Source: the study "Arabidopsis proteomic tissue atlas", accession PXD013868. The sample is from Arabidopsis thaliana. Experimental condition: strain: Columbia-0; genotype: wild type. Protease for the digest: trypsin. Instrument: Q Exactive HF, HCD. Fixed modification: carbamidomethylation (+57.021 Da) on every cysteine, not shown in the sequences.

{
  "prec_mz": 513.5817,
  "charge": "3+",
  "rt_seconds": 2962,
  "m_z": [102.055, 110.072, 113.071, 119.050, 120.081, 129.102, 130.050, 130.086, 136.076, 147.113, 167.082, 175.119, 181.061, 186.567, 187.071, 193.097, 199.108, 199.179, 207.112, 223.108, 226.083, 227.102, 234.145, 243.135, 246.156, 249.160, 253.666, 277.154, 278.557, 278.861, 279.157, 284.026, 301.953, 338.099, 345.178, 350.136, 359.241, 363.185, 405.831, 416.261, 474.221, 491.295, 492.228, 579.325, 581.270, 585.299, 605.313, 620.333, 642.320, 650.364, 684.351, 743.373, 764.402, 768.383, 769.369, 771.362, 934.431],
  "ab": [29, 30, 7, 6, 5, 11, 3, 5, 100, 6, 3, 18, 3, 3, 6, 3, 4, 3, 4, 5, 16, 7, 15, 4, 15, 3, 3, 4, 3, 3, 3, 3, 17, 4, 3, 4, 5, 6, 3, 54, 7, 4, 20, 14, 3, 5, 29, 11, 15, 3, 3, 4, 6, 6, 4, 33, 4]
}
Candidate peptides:
1. LRDEAGEYLEESK (confident, 99%)
Calculated monoisotopic mass: 1537.7260 Da | Error: -1.8 ppm | Intensity explained: 53% | Backbone bonds with an ion: 8 of 12 | Measured neutral mass: 1537.723 Da | Specificity: one end was not made by the enzyme
Matched peaks:
- y1, 147.113
- y2, 234.145
- y3, 363.185
- y4, 492.228
- y5, 605.313
- y6, 768.383
- b5, 585.299
- b6, 642.320
- b7, 771.362
- b8, 934.431
- y1-H2O, 129.102
- y1-NH3, 130.086
- y3-H2O, 345.178
- y4-H2O, 474.221
- a7, 743.373
- int GE, 187.071
- int LE, 243.135
- int YL-CO, 249.160
- int YL, 277.154
- int GEY, 350.136
- E immonium, 102.055
- Y immonium, 136.076